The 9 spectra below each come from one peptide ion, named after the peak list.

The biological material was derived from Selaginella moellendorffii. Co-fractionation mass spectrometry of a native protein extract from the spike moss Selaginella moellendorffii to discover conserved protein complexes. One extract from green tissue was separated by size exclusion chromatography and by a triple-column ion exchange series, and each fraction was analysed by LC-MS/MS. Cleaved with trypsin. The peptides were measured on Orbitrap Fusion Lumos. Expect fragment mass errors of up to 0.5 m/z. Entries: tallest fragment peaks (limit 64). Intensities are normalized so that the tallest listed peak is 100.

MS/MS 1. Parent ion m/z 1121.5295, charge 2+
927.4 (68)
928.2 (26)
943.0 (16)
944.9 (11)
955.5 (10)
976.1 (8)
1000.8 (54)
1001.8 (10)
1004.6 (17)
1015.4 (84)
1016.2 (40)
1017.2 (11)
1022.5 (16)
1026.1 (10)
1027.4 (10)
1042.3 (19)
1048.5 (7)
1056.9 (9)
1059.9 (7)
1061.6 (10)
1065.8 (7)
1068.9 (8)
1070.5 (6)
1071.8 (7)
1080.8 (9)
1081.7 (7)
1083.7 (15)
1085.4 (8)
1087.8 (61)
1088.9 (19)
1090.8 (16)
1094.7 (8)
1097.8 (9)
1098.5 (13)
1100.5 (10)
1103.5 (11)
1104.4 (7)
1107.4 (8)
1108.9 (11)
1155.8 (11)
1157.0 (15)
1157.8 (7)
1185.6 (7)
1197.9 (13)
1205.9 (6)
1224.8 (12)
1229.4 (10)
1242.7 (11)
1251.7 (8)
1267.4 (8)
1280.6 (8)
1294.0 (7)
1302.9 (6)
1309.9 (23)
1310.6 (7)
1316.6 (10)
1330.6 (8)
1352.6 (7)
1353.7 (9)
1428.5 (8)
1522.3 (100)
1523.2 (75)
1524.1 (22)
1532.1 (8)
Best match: VFMADFEDSLSPTWDNIVR - 90%
Elemental formula: C101H148N24O32S | Monoisotopic mass: 2241.0412 Da | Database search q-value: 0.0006 | Order not shown by the fragments: V1-F6, E7-D8, S9-L10, P12-R19
Peaks accounted for: 1000.8 -> y8, 1087.8 -> y9, 1532.1 -> y13, 955.5 -> b8, 1155.8 -> b10, 1242.7 -> b11, 1224.8 -> b11-H2O, 1001.8 -> y8 M+1, 1088.9 -> y9 M+1

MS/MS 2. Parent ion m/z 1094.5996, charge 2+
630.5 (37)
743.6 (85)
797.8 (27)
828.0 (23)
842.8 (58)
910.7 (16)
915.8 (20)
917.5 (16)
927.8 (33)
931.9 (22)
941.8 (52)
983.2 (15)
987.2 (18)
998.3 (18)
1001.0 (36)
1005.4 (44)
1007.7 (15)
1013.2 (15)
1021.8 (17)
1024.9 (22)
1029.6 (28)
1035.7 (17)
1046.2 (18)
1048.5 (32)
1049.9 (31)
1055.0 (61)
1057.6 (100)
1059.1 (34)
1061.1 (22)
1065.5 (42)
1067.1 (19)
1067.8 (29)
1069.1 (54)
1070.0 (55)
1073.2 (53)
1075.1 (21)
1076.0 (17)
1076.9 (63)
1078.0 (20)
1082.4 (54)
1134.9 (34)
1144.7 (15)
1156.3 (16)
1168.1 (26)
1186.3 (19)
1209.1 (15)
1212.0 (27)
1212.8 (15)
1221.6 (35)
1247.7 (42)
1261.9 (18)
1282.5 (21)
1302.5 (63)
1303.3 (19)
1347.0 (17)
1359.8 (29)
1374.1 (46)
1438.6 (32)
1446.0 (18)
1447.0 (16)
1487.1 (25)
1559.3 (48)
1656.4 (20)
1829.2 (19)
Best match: EYIDSNDALLLVVIPATSVR - 90%
Elemental formula: C98H162N24O32 | Monoisotopic mass: 2187.1787 Da | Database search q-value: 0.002 | Order not shown by the fragments: E1-L9, P15-R20
Peaks accounted for: 630.5 -> y6, 743.6 -> y7, 842.8 -> y8, 941.8 -> y9, 1055.0 -> y10, 1168.1 -> y11, 1021.8 -> b9, 1134.9 -> b10, 1247.7 -> b11, 1347.0 -> b12, 1446.0 -> b13, 1447.0 -> b13 M+1

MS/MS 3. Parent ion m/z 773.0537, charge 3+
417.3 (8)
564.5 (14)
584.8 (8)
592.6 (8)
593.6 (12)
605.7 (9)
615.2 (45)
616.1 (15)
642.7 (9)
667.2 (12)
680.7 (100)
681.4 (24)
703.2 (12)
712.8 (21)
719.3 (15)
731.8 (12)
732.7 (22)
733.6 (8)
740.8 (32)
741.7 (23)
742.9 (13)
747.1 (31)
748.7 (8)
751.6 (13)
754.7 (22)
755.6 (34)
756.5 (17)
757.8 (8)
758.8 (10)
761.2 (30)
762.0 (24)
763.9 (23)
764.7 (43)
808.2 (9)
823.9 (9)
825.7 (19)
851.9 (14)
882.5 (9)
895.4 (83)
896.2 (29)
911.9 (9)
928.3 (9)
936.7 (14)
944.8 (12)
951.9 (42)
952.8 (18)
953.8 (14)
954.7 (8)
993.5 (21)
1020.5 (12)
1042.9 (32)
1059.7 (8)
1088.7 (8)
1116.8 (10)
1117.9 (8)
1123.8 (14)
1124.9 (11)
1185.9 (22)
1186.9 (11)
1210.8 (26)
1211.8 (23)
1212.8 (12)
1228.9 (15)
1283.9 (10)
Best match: YDHLSSLQQEYQLEHIVSK - 99%
Elemental formula: C103H157N27O34 | Monoisotopic mass: 2316.1386 Da | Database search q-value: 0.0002 | Order not shown by the fragments: Y1-D2, Q8-Q12, L13-H15, I16-V17, S18-K19
Peaks accounted for: 751.6 -> y12++, 808.2 -> y13++, 851.9 -> y14++, 895.4 -> y15++, 951.9 -> y16++, 1020.5 -> y17++, 680.7 -> y17+++, 703.2 -> b6, 747.1 -> b12++, 936.7 -> b15++, 1042.9 -> b17++

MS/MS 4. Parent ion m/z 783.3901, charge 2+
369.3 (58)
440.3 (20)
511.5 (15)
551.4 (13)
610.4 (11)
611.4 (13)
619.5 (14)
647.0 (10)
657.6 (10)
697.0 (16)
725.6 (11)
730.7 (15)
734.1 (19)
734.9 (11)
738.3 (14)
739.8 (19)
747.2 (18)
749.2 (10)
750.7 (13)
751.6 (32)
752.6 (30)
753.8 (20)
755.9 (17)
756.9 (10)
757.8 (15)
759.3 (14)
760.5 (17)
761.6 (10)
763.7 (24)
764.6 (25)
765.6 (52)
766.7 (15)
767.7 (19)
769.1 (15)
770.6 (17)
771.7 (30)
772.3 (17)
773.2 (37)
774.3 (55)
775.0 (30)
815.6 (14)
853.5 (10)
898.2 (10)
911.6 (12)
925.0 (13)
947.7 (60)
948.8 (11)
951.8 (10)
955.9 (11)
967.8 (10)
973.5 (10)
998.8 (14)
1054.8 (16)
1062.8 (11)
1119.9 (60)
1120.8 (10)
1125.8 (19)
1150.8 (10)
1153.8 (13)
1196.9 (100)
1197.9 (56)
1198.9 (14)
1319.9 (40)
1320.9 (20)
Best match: VM[Oxidation]SLGDPVSLTSSEK - 99%
Elemental formula: C65H112N16O26S | Monoisotopic mass: 1564.7654 Da | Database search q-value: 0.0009 | From protein: Agenet domain-containing protein (SELMODRAFT_415212, D8RVD7) | Order not shown by the fragments: S3-L4, P7-V8, S9-L10, T11-K15
Peaks accounted for: 551.4 -> y5, 751.6 -> y7, 947.7 -> y9, 1062.8 -> y10, 1119.9 -> y11, 1319.9 -> y13, 734.1 -> y14++, 619.5 -> b6, 815.6 -> b8, 774.3 -> prec-H2O++, 948.8 -> y9 M+1, 1120.8 -> y11 M+1, 1320.9 -> y13 M+1

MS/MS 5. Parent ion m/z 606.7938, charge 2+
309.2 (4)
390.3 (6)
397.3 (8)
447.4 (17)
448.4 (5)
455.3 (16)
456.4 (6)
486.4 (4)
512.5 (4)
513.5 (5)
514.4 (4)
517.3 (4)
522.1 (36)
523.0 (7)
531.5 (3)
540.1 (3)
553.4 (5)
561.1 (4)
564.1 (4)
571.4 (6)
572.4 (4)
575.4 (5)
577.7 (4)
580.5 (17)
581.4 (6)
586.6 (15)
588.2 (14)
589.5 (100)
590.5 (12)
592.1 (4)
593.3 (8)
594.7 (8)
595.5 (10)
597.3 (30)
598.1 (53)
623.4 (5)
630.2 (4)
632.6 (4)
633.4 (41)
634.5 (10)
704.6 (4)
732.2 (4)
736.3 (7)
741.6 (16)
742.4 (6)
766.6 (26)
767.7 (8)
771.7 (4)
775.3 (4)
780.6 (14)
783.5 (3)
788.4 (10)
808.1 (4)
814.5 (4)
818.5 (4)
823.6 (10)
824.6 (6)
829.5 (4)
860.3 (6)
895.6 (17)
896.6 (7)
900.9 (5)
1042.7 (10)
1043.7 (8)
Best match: GLFDFWGGSAR - 99%
Elemental formula: C57H77N15O15 | Monoisotopic mass: 1211.5724 Da | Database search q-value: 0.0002 | From protein: Uncharacterized protein (SELMODRAFT_448732, D8T9S6) | Order not shown by the fragments: G1-L2, G8-R11
Peaks accounted for: 447.4 -> y5, 633.4 -> y6, 780.6 -> y7, 895.6 -> y8, 1042.7 -> y9, 522.1 -> y9++, 580.5 -> b5, 766.6 -> b6, 823.6 -> b7, 598.1 -> prec-H2O++, 581.4 -> b5 M+1, 634.5 -> y6 M+1, 767.7 -> b6 M+1, 824.6 -> b7 M+1, 896.6 -> y8 M+1, 1043.7 -> y9 M+1

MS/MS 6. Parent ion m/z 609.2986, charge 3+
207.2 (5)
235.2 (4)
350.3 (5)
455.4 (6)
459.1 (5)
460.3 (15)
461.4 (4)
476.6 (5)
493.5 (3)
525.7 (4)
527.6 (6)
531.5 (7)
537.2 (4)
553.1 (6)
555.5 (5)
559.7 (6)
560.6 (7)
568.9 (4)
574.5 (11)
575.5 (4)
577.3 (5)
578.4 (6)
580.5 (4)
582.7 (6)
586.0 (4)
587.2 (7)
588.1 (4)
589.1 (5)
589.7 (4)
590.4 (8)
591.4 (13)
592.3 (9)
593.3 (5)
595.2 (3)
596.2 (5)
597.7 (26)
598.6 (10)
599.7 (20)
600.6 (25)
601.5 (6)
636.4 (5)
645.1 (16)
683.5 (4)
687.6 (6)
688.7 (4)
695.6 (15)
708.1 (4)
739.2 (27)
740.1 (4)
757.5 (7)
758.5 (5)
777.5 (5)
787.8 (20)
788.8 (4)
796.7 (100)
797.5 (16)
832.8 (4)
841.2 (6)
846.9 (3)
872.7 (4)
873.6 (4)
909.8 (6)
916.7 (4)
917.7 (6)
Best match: SFDSTGNHAPSAVLTGHK - 99%
Elemental formula: C78H120N24O27 | Monoisotopic mass: 1824.8755 Da | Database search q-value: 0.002 | Order not shown by the fragments: S1-F2, N7-A9, P10-K18
Peaks accounted for: 455.4 -> y9++, 645.1 -> y13++, 695.6 -> y14++, 739.2 -> y15++, 796.7 -> y16++, 235.2 -> b2, 595.2 -> b6, 577.3 -> b6-H2O, 207.2 -> a2

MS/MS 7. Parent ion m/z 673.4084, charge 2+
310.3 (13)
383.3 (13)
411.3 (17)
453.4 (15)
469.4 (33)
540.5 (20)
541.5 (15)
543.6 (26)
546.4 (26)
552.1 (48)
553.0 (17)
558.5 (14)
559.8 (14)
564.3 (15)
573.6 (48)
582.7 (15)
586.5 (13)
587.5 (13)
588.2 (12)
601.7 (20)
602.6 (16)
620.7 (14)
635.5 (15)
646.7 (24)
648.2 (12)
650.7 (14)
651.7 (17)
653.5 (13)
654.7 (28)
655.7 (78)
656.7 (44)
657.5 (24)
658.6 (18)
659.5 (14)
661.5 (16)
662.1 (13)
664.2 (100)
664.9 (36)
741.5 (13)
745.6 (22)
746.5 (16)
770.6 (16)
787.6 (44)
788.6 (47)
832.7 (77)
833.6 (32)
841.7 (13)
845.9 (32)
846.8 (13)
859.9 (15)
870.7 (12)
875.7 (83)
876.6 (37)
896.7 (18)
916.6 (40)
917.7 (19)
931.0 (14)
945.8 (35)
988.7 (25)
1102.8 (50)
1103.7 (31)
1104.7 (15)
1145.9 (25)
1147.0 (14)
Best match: TVSLISYLPKPK - 99%
Elemental formula: C64H108N14O17 | Monoisotopic mass: 1344.8017 Da | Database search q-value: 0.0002 | Order not shown by the fragments: T1-V2, S3-L4, P9-K10, P11-K12
Peaks accounted for: 469.4 -> y4, 582.7 -> y5, 745.6 -> y6, 832.7 -> y7, 945.8 -> y8, 1145.9 -> y10, 573.6 -> y10++, 601.7 -> b6, 1102.8 -> b10, 552.1 -> b10++, 383.3 -> b4-H2O, 664.2 -> prec-H2O++, 833.6 -> y7 M+1, 1103.7 -> b10 M+1, 1147.0 -> y10 M+1

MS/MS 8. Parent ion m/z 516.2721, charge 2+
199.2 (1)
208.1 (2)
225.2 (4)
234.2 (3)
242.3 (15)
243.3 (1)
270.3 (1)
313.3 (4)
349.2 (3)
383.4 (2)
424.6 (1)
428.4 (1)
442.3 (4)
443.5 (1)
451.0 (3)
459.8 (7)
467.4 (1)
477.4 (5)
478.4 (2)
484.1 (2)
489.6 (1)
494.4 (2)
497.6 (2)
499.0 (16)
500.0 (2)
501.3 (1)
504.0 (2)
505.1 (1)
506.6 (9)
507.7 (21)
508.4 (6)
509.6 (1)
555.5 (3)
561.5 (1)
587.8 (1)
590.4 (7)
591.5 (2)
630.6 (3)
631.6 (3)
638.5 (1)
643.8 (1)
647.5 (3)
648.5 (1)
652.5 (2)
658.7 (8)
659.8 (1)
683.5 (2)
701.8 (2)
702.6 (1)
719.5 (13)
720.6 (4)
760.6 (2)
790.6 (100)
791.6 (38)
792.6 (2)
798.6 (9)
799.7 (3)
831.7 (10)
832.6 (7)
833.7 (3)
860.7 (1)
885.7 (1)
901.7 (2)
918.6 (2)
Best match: LQAELQDSK - 99%
Elemental formula: C43H74N12O17 | Monoisotopic mass: 1030.5295 Da | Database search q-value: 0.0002 | From protein: Uncharacterized protein (SELMODRAFT_425597, D8STM0) | Order not shown by the fragments: S8-K9
Peaks accounted for: 234.2 -> y2, 349.2 -> y3, 477.4 -> y4, 590.4 -> y5, 719.5 -> y6, 790.6 -> y7, 459.8 -> y8++, 242.3 -> b2, 313.3 -> b3, 442.3 -> b4, 555.5 -> b5, 683.5 -> b6, 798.6 -> b7, 225.2 -> b2-NH3, 507.7 -> prec-H2O++, 478.4 -> y4 M+1, 591.5 -> y5 M+1, 720.6 -> y6 M+1, 791.6 -> y7 M+1, 799.7 -> b7 M+1

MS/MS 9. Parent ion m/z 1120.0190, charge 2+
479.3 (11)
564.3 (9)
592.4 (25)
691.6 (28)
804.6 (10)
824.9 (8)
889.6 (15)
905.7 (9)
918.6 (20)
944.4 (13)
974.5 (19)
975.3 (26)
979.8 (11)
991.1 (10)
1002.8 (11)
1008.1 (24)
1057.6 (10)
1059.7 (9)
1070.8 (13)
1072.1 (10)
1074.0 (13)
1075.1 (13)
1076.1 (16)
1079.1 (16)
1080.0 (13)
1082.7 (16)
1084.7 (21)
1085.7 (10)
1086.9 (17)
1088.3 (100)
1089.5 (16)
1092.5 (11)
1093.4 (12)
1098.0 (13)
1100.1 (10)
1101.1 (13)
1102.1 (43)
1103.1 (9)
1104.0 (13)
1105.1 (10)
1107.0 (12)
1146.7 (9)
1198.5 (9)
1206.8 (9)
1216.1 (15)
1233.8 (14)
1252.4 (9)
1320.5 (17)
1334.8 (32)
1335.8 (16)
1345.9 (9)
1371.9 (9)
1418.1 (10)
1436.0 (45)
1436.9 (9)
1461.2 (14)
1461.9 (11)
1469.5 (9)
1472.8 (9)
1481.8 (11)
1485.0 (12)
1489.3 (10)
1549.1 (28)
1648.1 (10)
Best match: [Gln->pyro-Glu]-QFGYIVLTTSSGIM[Oxidation]DHDEAR - 99%
Elemental formula: C97H147N25O34S | Monoisotopic mass: 2238.0263 Da | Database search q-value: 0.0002 | From protein: 40S ribosomal protein S15a (SELMODRAFT_228163, D8RPG1) | Order not shown by the fragments: Q1-Y4, M14-R20
Peaks accounted for: 889.6 -> y7, 1002.8 -> y8, 1059.7 -> y9, 1146.7 -> y10, 1233.8 -> y11, 1334.8 -> y12, 1436.0 -> y13, 1549.1 -> y14, 1648.1 -> y15, 479.3 -> b4, 592.4 -> b5, 691.6 -> b6, 804.6 -> b7, 905.7 -> b8, 1335.8 -> y12 M+1, 1436.9 -> y13 M+1